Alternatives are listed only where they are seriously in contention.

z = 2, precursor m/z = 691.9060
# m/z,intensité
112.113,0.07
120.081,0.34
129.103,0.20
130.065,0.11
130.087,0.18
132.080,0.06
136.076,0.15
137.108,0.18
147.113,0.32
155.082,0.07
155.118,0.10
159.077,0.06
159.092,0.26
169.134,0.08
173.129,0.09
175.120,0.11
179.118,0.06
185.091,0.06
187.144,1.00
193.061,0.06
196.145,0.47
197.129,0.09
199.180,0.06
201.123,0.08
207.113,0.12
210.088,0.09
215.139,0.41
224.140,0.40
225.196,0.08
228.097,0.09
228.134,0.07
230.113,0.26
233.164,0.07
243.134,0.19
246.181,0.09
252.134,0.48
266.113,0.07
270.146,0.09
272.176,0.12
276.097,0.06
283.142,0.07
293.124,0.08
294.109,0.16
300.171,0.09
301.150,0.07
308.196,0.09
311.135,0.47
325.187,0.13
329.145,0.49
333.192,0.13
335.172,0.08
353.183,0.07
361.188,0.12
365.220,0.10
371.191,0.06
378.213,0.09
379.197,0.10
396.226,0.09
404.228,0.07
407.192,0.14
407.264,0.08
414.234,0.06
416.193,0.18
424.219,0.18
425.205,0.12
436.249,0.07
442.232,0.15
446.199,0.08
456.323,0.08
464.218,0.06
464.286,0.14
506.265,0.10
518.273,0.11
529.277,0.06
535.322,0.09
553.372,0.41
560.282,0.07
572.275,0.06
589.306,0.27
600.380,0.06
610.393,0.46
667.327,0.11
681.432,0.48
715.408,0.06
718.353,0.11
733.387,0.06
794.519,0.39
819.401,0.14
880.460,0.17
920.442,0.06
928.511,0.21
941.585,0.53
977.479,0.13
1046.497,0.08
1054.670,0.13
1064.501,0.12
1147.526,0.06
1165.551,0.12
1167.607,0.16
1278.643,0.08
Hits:
* (ac)-QGTIFLAGPPLVK 0.90
Calculated mass: 1381.7969 Da; Share of listed intensity explained: 41%; Bond coverage: 10 of 12; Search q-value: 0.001; Source protein: Methylcrotonoyl-CoA carboxylase beta chain, mitochondrial (MCCC2, Q9HCC0); Residues: 236-248; Organism: Homo sapiens
Marked peaks: immonium F 120.081, y1-H2O+ 129.103, y1-NH3+ 130.087, y1+ 147.113, b2-H2O+ 210.088, b2+ 228.097, y2+ 246.181, internal-GPP 252.134, a3+ 301.150, internal-PPL 308.196, b3-H2O+ 311.135, b3+ 329.145, internal-GPPL 365.220, internal-PPLV 407.264, a4+ 414.234, b4-H2O+ 424.219, b4-NH3+ 425.205, b4+ 442.232, y4+ 456.323, y5+ 553.372, b5-NH3+ 572.275, b5+ 589.306, y6+ 610.393, y7+ 681.432, y8+ 794.519, y9+ 941.585, y10+ 1054.670

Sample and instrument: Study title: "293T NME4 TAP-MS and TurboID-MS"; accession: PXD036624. The sample material stems from Homo sapiens. The sample: strain: HEK293T; material: cells; treatment: bait: NME4. Proteins were digested with trypsin. Fragmentation was carried out by HCD, with Q Exactive HF as the instrument.